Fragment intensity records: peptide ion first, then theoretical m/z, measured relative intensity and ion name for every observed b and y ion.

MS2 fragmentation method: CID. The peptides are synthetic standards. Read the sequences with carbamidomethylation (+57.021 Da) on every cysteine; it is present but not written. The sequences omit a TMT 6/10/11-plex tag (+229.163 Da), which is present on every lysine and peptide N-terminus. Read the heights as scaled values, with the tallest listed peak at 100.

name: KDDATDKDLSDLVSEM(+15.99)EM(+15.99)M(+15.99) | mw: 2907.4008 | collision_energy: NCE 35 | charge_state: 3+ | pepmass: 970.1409
313.089,"3" y2+
351.731,"6" b2++
409.245,"18" b3++
552.800,"12" b6++
587.428,"6" b1+
589.167,"9" y4+
702.455,"18" b2+
731.429,"6" b7++
788.943,"56" b8++
805.241,"21" y6+
817.482,"12" b3+
845.485,"15" b9++
888.519,"18" b4+
902.914,"3" y13++
904.310,"15" y7+
946.514,"56" b11++
960.428,"9" y14++
1003.056,"41" b12++
1017.394,"6" y8+
1052.591,"100" b13++
1096.107,"6" b14++
1104.594,"9" b6+
1160.628,"29" b15++
1161.497,"6" y18++
1234.146,"15" b16++
1298.667,"12" b17++
1332.537,"3" y11+
1372.185,"3" b18++

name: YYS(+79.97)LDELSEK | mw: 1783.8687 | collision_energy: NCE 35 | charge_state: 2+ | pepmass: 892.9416
376.276,"7" y1+
393.234,"2" b1+
505.318,"2" y2+
556.297,"3" b2+
592.350,"4" y3+
705.434,"37" y4+
723.295,"2" b3+
834.477,"20" y5+
836.379,"100" b4+
949.504,"3" y6+
951.406,"3" b5+
1062.588,"5" y7+
1080.449,"2" b6+
1193.533,"1" b7+
1229.586,"1" y8+

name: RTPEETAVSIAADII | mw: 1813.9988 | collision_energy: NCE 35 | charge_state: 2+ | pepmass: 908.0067
507.775,"1" b7++
557.309,"4" b8++
600.825,"3" b9++
657.367,"5" b10++
692.885,"12" b11++
713.414,"2" b4+
728.404,"7" b12++
785.917,"100" b13++
842.457,"36" b5+
872.509,"2" y9+
1014.542,"2" b7+
1113.610,"3" b8+
1200.642,"2" b9+
1313.726,"2" b10+